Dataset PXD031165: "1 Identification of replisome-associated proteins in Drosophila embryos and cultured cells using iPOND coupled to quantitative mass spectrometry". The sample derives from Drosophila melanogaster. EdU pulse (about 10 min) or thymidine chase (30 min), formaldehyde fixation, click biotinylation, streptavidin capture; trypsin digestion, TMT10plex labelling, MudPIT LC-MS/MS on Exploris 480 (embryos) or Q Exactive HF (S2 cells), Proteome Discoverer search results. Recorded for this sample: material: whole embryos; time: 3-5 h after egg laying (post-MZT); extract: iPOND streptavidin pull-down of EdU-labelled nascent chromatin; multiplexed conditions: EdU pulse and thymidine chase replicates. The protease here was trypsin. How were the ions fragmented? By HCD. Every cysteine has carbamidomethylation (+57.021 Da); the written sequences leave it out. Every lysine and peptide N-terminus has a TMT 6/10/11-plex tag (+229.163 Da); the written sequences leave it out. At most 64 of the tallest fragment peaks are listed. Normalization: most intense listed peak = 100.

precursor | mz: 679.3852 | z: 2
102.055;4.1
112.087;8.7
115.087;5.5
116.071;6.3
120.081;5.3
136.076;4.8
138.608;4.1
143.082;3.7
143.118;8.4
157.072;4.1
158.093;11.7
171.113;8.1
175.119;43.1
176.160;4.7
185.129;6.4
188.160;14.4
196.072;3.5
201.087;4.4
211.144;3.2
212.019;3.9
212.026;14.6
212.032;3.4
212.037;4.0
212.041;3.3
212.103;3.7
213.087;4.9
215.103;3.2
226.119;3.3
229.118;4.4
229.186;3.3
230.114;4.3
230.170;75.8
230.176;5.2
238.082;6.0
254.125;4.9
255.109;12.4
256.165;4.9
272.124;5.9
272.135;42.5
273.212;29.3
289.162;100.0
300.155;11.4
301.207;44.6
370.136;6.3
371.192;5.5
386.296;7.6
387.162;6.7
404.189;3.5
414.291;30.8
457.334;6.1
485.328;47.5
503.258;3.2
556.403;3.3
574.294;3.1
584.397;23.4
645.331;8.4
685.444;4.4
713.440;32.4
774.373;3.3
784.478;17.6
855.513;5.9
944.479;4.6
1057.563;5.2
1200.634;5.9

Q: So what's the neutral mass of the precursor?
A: It comes to 1356.756 Da, via (m/z − 1.00728) × 2.

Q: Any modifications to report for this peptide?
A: No reportable modification.

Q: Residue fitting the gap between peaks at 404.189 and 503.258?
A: The two peaks differ by 99.069; this matches valine (V), residue mass 99.068.

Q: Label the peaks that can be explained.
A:
- 102.06: immonium E
- 112.09: immonium R-17
- 115.09: AA-28 internal
- 143.08: AA internal
- 143.12: AV-28 internal
- 158.09: y_1-17
- 171.11: AV internal
- 175.12: y_1
- 185.13: LA internal
- 201.09: EA internal
- 215.10: VD internal
- 229.12: VE internal
- 230.17: whole tag
- 272.12: EAA internal
- 272.14: y_2-17
- 273.21: a_1
- 289.16: y_2
- 300.16: AVE internal
- 301.21: b_1
- 371.19: AVEA internal
- 386.30: a_2
- 387.16: y_3-17
- 404.19: y_3
- 414.29: b_2
- 457.33: a_3
- 485.33: b_3
- 503.26: y_4
- 556.40: a_4
- 574.29: y_5
- 584.40: b_4
- 645.33: y_6
- 685.44: a_5
- 713.44: b_5
- 774.37: y_7
- 784.48: b_6
- 855.51: b_7
- 944.48: y_9
- 1057.56: y_10

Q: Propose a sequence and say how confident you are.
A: ALAVEAAVDNR
Certainty: very high

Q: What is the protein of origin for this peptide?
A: Uncharacterized protein, isoform A (Dmel\CG11180, A1ZBW6), residues 576 to 586; number of other genes with the same peptide: 1.

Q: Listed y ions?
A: y1, y2, y3, y4, y5, y6, y7, y9 and y10.